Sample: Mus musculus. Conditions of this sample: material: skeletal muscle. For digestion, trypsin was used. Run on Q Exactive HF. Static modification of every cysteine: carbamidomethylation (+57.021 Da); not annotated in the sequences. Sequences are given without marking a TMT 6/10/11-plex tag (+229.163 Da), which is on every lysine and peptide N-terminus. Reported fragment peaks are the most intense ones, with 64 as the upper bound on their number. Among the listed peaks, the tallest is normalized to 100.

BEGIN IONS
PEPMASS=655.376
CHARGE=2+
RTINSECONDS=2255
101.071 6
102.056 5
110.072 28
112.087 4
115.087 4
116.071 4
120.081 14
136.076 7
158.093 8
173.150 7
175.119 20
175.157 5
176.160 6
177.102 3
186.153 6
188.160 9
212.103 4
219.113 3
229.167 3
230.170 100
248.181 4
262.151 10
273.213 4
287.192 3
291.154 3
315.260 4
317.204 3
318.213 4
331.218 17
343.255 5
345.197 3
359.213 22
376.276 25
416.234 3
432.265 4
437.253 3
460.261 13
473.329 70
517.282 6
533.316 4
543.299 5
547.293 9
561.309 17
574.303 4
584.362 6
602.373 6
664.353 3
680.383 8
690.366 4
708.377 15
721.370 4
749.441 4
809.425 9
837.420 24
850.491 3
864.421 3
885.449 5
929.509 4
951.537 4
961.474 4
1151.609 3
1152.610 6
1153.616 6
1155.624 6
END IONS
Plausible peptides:
  ETTFEPK (confidence 99%)
Mods: only the fixed ones; Monoisotopic mass: 1308.7331 Da; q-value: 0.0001; Protein's organism: Mus musculus; Measured neutral mass: 1308.737 Da; Order not fixed by the main ion series: none
Identified fragments: immonium E = 102.06, immonium F = 120.08, cleaved tag = 230.17, a1 = 331.22, b1 = 359.21, y1 = 376.28, a2 = 432.27, b2 = 460.26, y2 = 473.33, a3 = 533.32, b3-18 = 543.30, b3 = 561.31, y3-18 = 584.36, y3 = 602.37, a4 = 680.38, b4-18 = 690.37, b4 = 708.38, y4 = 749.44, a5 = 809.43, b5 = 837.42, y5 = 850.49, y6 = 951.54